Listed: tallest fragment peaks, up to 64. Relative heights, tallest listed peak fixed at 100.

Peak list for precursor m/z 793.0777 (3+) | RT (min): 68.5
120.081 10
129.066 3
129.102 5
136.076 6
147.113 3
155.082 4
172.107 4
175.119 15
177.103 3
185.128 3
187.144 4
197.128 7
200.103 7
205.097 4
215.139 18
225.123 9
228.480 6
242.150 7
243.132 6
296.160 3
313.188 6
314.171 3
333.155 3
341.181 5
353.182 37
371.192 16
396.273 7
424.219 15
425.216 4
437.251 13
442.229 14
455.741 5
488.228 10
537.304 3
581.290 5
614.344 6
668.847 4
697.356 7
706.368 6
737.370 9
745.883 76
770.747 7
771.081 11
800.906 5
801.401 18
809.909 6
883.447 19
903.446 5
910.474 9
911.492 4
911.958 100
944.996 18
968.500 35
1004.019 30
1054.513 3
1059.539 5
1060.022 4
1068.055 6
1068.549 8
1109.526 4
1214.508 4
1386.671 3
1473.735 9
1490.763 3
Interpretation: ELQALGFQPGPITDTTRDVYR (very strong, 99%)
Mods: none
Share of listed intensity explained: 82%
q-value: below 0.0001
Precursor neutral mass: 2376.211 Da
Explained peaks: 120.081 imm(F), 136.076 imm(Y), 155.082 internal PG, 172.107 internal QA-28, 175.119 y(1), 177.103 internal GF-28, 185.128 internal AL, 200.103 internal QA, 205.097 internal GF, 215.139 a(2), 225.123 b(2)-18, 242.150 internal LQ, 243.132 b(2), 313.188 internal LQA, 333.155 internal GFQ, 353.182 b(3)-18, 371.192 b(3), 424.219 b(4)-18, 437.251 y(3), 442.229 b(4), 455.741 y(7)^2, 537.304 b(5)-18, 581.290 internal PGPITD, 668.847 y(11)^2, 697.356 y(12)^2, 737.370 y(13)-17^2, 745.883 y(13)^2, 800.906 y(14)-18^2, 801.401 y(14)-17^2, 809.909 y(14)^2, 883.447 y(15)^2, 903.446 y(16)-17^2, 910.474 y(7), 911.958 y(16)^2, 968.500 y(17)^2, 1004.019 y(18)^2, 1059.539 y(19)-17^2, 1068.055 y(19)^2, 1068.549 y(19)^2+i, 1109.526 y(9)-17, 1473.735 y(13)-17, 1490.763 y(13)

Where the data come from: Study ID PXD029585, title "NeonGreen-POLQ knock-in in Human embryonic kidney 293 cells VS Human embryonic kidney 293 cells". The sample was obtained from Homo sapiens. The sample: strain: HEK-293T; material: nuclear extract; extract: mNeonGreen-Trap immunoprecipitation. Enzyme used for proteolysis: trypsin. Which instrument and fragmentation? Orbitrap Exploris 480 and HCD.